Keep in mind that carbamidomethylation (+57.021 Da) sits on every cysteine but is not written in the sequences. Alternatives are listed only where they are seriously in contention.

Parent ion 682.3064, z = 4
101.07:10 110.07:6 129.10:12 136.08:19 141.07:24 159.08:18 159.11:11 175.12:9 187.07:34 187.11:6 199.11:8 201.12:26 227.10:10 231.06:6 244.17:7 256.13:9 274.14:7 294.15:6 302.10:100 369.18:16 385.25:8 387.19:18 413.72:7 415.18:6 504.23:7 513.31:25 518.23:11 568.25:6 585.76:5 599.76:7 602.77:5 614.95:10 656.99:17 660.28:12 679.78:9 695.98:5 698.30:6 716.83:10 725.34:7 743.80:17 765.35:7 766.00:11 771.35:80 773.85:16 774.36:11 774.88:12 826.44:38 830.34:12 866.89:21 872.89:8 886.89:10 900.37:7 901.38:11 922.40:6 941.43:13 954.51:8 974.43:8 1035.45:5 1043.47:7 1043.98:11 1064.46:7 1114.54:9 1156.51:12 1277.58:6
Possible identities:
1. ADDIPEGFHCLGHYCQPTDQPLR (prob. 0.99)
Molecular formula: C117H172N34O38S2
Calculated monoisotopic mass: 2725.2013 Da
Share of listed intensity explained: 55%
Backbone bonds with an ion: 14 of 22
Precursor neutral mass: 2725.196 Da
Stretches of unproven order: A1-D2, P5-E6, C10-H13, P17-D19, P21-L22
Peaks accounted for: 101.07 imm Q, 110.07 imm H, 136.08 imm Y, 159.08 a2, 175.12 y1, 187.07 b2, 199.11 PT internal, 227.10 PE internal, 231.06 DD internal, 302.10 b3, 385.25 y3, 387.19 a4, 413.72 y7^2+, 415.18 b4, 513.31 y4, 568.25 PEGFH internal, 695.98 y17^3+, 698.30 b7, 771.35 y19^3+, 826.44 y7, 872.89 y14^2+, 941.43 y15^2+, 954.51 y8, 1043.47 y17^2+, 1114.54 y9, 1156.51 y19^2+, 1277.58 y10

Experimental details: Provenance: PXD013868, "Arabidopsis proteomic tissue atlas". Sampled organism(s): Arabidopsis thaliana. Conditions of this sample: strain: Columbia-0; genotype: wild type. Peptides were generated by digestion with trypsin. Instrument: Q Exactive HF (fragmentation by HCD).